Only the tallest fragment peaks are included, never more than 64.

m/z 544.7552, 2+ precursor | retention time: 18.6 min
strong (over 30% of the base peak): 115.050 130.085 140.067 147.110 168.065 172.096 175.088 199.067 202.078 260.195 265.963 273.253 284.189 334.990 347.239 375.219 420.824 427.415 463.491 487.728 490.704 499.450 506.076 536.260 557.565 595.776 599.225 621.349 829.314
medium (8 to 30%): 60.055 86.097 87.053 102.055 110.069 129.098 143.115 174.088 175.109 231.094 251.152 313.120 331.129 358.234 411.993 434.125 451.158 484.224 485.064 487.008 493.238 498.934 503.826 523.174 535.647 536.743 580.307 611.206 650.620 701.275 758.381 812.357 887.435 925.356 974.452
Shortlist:
1. NSEHMTELK (98%)
Elemental formula: C44H73N13O17S
Mass error: -0.9 ppm
Bonds covered: 5 of 8
Precursor neutral mass: 1087.496 Da
Residues whose order the peaks leave open: H4-M5, T6-E7, L8-K9
Annotation:
487.728,y8++
260.195,y2
829.314,b7
130.085,y1-NH3
599.225,b5
174.088,a2
758.381,y6
331.129,b3
887.435,y7
313.120,b3-H2O
102.055,Imm-E
86.097,Imm-L/I
110.069,Imm-H
925.356,b8-NH3
451.158,b4-NH3
974.452,y8

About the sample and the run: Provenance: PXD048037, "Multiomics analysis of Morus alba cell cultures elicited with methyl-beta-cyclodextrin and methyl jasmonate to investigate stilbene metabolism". Sample: Morus alba. Sample conditions: material: suspension culture cells; extract: total protein, phenol extraction, tryptic digest; time: 72 h. Enzymatic digestion was performed using trypsin. Which instrument and fragmentation? 6550 iFunnel Q-TOF LC/MS and CID.